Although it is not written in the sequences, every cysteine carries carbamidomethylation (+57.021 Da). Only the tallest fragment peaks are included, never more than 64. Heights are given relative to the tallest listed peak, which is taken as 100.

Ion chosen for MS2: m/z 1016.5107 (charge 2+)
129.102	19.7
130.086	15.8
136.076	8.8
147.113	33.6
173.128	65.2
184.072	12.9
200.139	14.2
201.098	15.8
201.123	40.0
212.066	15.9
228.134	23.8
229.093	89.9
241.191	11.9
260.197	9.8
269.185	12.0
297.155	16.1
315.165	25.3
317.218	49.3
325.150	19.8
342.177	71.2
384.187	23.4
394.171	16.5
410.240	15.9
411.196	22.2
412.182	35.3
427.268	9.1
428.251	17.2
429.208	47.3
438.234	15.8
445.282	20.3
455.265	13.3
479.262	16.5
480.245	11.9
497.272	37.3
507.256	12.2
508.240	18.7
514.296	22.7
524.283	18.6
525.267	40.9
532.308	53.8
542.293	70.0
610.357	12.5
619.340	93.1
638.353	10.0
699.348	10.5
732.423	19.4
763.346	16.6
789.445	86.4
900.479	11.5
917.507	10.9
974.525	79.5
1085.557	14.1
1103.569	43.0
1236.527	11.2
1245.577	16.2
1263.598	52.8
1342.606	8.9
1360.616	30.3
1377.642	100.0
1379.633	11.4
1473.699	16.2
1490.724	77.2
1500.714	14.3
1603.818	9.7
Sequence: SINNLLNCEGQGLSSQGLK (99%)
PTMs: only the fixed ones; Calculated mass: 2031.0055 Da; Intensity explained: 81%; Bond coverage: 16 of 18; Measured neutral mass: 2031.007 Da
Fragment ions: 147.113 y1, 260.197 y2, 317.218 y3, 532.308 y5, 619.340 y6, 732.423 y7, 789.445 y8, 917.507 y9, 974.525 y10, 1103.569 y11, 1263.598 y12, 1377.642 y13, 1490.724 y14, 1603.818 y15, 201.123 b2, 315.165 b3, 429.208 b4, 542.293 b5, 1500.714 b14, 129.102 y1-H2O, 130.086 y1-NH3, 427.268 y4-H2O, 428.251 y4-NH3, 514.296 y5-H2O, 900.479 y9-NH3, 1085.557 y11-H2O, 1245.577 y12-H2O, 1360.616 y13-NH3, 1473.699 y14-NH3, 297.155 b3-H2O, 411.196 b4-H2O, 412.182 b4-NH3, 524.283 b5-H2O, 525.267 b5-NH3, 638.353 b6-NH3, 173.128 a2, 200.139 internal-IN-CO, 201.098 internal-NN-CO, 228.134 internal-IN, 229.093 internal-NN, 342.177 internal-INN

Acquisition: Species listed for the study: Spodoptera frugiperda and Trichoplusia ni. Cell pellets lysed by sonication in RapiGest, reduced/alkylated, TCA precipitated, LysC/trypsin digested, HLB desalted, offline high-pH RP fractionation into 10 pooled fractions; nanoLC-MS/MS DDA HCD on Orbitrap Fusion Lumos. Sample conditions: strain: Sf21; material: cells; extract: tryptic peptides, high pH reversed-phase prefractionated; method: MaxQuant Andromeda peak list, HCD FTMS. The sample was digested using trypsin. These are deconvoluted peaks, so an ion of higher charge, the precursor included, can appear at its 1+ m/z.